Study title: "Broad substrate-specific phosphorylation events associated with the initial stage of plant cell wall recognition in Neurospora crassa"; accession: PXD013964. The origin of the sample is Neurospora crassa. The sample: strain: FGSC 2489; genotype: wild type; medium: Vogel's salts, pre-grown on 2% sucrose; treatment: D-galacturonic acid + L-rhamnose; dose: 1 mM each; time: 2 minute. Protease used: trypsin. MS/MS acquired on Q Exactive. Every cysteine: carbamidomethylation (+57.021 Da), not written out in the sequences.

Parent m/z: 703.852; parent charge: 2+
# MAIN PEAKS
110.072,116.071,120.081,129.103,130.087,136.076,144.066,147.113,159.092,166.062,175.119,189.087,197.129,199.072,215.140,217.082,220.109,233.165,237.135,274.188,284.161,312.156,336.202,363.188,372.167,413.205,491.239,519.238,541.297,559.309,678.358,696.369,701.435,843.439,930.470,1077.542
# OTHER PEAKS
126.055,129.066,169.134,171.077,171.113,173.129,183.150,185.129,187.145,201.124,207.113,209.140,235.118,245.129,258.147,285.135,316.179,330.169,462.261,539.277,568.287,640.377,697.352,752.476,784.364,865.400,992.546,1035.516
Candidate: DTLFSFHPVSEK (very high, 99%)
Elemental formula: C65H95N15O20; Backbone bonds with an ion: 9 of 11; Protein match: RNA cytidine acetyltransferase (NAT10, V5ILM7); Organism: Neurospora crassa; Residues the ladder does not order: D1-T2, S10-E11
Peaks accounted for: Imm-H = 110.072, Imm-F = 120.081, y1-H2O = 129.103, y1-NH3 = 130.087, y1 = 147.113, int PV-CO = 169.134, int TL-CO = 187.145, a2 = 189.087, int PV = 197.129, b2-H2O = 199.072, int TL = 215.140, b2 = 217.082, int HP = 235.118, y2-H2O = 258.147, int PVS = 284.161, int FH = 285.135, b3-H2O = 312.156, b3 = 330.169, y3 = 363.188, int SFH = 372.167, int PVSE = 413.205, y4 = 462.261, int FSFH = 519.238, y9++ = 539.277, y5-H2O = 541.297, y5 = 559.309, y6-H2O = 678.358, y6 = 696.369, y7 = 843.439, y8 = 930.470, y9 = 1077.542